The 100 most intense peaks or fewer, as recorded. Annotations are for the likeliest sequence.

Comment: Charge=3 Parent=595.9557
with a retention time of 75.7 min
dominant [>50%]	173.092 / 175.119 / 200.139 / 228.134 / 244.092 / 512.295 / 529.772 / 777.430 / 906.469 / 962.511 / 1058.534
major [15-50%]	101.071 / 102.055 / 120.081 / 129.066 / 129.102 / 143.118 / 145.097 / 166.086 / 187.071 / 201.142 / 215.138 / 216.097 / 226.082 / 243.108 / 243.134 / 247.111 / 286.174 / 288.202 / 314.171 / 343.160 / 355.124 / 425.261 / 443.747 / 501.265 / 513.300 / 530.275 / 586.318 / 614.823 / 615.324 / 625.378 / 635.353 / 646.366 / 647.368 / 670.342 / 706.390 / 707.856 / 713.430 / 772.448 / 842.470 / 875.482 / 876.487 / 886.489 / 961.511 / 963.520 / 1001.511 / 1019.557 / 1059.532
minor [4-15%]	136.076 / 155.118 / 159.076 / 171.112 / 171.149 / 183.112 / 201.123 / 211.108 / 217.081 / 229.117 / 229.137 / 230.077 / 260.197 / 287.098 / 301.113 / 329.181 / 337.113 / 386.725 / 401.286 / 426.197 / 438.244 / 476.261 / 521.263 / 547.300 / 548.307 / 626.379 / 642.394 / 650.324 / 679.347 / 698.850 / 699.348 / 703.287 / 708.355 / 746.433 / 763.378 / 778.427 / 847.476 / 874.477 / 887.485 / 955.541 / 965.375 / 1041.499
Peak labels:
* 101.071 = a2
* 102.055 = E immonium
* 120.081 = F immonium
* 129.066 = b2
* 175.119 = y1
* 226.082 = b3-NH3
* 228.134 = internal GLG
* 229.137 = internal GLG+i
* 243.108 = b3
* 244.092 = internal GEG
* 287.098 = internal GN[Deamidated]N
* 288.202 = y2
* 301.113 = internal NEG
* 343.160 = internal GLGN[Deamidated]
* 355.124 = b4-NH3
* 386.725 = y6^2
* 425.261 = y3
* 443.747 = y7^2
* 501.265 = y8^2
* 512.295 = y4
* 513.300 = y4+i
* 521.263 = y9-NH3^2
* 529.772 = y9^2
* 530.275 = y9^2+i
* 586.318 = y10^2
* 614.823 = y11^2
* 615.324 = y11^2+i
* 625.378 = y5
* 626.379 = y5+i
* 670.342 = y12-H2O^2
* 679.347 = y12^2
* 698.850 = y13-H2O^2
* 699.348 = y13-H2O^2+i
* 707.856 = y13^2
* 708.355 = y13^2+i
* 763.378 = y14-H2O^2
* 772.448 = y6
* 886.489 = y7
* 887.485 = y7+i
* 1001.511 = y8
* 1041.499 = y9-NH3
* 1058.534 = y9
* 1059.532 = y9+i
Putative IDs:
1. GANEGEGLGN[Deamidated]NFLSHIR (confident, 98%)
Formula: C75H116N24O27
Bonds covered: 15 of 16

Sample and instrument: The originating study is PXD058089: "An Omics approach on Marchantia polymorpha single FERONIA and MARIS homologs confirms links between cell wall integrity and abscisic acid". Source organism: Marchantia polymorpha. Sample details: run type: fraction series; material: thallus with rhizoids; pooled conditions: Tak-1, Tak-2, Mpfer-1, Mpmri-1; extract: strong cation exchange fractionation; fraction: SCX fraction 8. Protein digestion was performed with trypsin. Instrument: Q Exactive Plus, HCD.